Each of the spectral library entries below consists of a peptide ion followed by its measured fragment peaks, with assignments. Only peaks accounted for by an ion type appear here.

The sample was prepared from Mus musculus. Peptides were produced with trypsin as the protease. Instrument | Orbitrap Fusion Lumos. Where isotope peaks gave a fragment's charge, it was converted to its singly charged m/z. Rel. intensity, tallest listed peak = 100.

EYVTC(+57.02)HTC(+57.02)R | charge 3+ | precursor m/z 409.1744
136.08 34 immonium Y
173.13 6 internal VT-CO
175.12 16 y1
201.12 8 internal VT
262.08 7 internal TC(+57.02)
265.12 16 a2
278.13 8 y4-H2O++
298.10 6 internal C(+57.02)H
436.20 37 y3
467.20 14 y7++
573.26 95 y4
715.27 28 y5-H2O
733.29 68 y5
816.32 16 y6-H2O
834.34 100 y6
Certainty: firm